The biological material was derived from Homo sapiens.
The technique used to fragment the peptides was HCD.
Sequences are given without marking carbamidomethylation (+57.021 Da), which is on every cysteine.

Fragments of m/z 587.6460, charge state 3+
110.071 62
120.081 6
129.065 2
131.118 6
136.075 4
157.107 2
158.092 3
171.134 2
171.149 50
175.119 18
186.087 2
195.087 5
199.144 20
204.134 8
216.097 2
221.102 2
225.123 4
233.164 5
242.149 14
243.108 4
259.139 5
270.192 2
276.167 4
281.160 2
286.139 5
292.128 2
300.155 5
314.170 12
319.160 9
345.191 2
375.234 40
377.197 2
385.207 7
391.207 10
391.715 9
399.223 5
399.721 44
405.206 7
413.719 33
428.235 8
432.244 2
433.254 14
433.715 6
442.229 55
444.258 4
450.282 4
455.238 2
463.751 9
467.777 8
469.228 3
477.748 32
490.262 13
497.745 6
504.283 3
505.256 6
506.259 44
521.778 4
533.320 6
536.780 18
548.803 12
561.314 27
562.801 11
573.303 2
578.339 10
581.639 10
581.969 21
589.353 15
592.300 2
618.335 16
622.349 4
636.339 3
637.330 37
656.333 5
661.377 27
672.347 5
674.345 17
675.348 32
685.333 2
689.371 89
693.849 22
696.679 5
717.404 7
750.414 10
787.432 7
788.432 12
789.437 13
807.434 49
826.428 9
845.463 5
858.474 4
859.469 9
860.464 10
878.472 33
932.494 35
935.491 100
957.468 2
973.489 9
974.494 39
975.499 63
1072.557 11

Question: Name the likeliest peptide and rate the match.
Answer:
  RLYQQHGAGLFDVTR | very strong, 99%

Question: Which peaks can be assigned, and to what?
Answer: 110.07 [immonium H] | 120.08 [immonium F] | 129.07 [internal GA] | 136.08 [immonium Y] | 157.11 [y1-H2O] | 158.09 [y1-NH3] | 175.12 [y1] | 186.09 [internal GAG] | 195.09 [internal HG] | 242.15 [internal AGL] | 259.14 [y2-NH3] | 270.19 [b2] | 276.17 [y2] | 281.16 [b4^2] | 292.13 [internal YQ] | 345.19 [b5^2] | 375.23 [y3] | 405.21 [b6-NH3^2] | 413.72 [b6^2] | 433.25 [b3] | 433.72 [b7-NH3^2] | 442.23 [b7^2] | 477.75 [b8^2] | 490.26 [y4] | 497.75 [b9-NH3^2] | 506.26 [b9^2] | 533.32 [a4] | 536.78 [y10^2] | 561.31 [b4] | 562.80 [b10^2] | 581.64 [prec-H2O^3] | 581.97 [prec-NH3^3] | 592.30 [y11-NH3^2] | 636.34 [b11^2] | 637.33 [y5] | 661.38 [a5] | 672.35 [b5-NH3] | 685.33 [b12-NH3^2] | 689.37 [b5] | 693.85 [b12^2] | 750.41 [y6] | 807.43 [y7] | 826.43 [b6] | 860.46 [y8-H2O] | 878.47 [y8] | 935.49 [y9] | 1072.56 [y10]

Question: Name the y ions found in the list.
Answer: y1, y2, y3, y4, y5, y6, y7, y8, y9 and y10.

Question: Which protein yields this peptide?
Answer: Tripeptidyl-peptidase 1 (TPP1, O14773), residues 506 to 520.